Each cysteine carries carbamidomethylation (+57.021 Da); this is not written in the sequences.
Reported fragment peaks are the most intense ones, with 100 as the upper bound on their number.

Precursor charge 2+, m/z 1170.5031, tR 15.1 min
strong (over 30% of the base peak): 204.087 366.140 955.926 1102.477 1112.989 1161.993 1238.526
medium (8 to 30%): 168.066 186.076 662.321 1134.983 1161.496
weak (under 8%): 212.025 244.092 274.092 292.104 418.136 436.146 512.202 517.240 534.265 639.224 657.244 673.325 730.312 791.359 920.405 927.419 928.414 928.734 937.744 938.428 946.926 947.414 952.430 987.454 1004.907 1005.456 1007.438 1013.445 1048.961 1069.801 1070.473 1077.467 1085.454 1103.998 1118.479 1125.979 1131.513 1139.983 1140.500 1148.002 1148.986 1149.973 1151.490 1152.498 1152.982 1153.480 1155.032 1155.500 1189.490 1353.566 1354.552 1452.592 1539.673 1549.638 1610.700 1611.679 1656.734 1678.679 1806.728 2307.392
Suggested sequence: DQADGSRASVDSGSSEEQGGSSRA
How sure: 0.99
Could also be: n/a
Modifications: none | Chemical formula: C87H142N32O44
Marked peaks: b2 at 244.092, y6-NH3 at 517.240, y6 at 534.265, y7 at 662.321, b7 at 730.312, y8 at 791.359, y9 at 920.405, y19++ at 927.419, y20-H2O++ at 946.926, y20-NH3++ at 947.414, y20++ at 955.926, b10 at 987.454, y10 at 1007.438, y21++ at 1013.445, y22++ at 1048.961, b11-NH3 at 1085.454, b11 at 1102.477, y23-H2O++ at 1103.998, y23++ at 1112.989, b23++ at 1125.979, y12 at 1151.490, y12 isotope at 1152.498, precursor-H2O++ at 1161.496, precursor-NH3++ at 1161.993, b12 at 1189.490, y13 at 1238.526, y14 at 1353.566, y16 at 1539.673, b16 at 1549.638, y17 at 1610.700, b17 at 1678.679, b18 at 1806.728

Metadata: Organism of origin: Homo sapiens. Experimental condition: material: breast milk. The experiment used HCD for fragmentation.